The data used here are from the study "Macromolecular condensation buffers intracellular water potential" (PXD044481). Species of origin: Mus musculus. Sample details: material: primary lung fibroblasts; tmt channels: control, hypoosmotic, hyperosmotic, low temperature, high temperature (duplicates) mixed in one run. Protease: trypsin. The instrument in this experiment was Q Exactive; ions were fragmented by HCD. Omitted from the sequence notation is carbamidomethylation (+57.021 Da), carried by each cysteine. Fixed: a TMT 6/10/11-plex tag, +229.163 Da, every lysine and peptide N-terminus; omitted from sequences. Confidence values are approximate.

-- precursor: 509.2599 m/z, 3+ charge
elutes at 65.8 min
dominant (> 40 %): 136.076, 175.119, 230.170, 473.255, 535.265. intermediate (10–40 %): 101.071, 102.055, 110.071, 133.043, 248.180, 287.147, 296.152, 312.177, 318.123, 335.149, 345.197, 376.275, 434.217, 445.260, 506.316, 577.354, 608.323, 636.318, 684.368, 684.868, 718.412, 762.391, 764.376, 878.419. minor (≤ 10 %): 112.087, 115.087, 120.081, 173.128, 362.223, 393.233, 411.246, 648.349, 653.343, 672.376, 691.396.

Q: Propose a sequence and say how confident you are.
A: DQYQNITVCR [firm, 99%]

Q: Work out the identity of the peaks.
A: 136.08 imm. Y, 473.26 b2, 230.17 intact tag, 535.27 y4, 175.12 y1, 345.20 b1, 636.32 b3, 318.12 y2-NH3, 101.07 imm. Q, 445.26 a2, 434.22 y3, 762.39 y6, 608.32 a3, 878.42 b5, 133.04 imm. C(cam), 764.38 b4, 335.15 y2, 112.09 imm. R-NH3, 648.35 y5

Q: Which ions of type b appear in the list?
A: b1, b2, b3, b4 and b5.

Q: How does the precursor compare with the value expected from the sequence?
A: The error is +1.4 ppm, given a calculated m/z of 509.2592.

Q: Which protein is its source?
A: X-ray repair cross-complementing protein 5 (Xrcc5, P27641), residues 72 to 81.

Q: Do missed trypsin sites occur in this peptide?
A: Count: 0.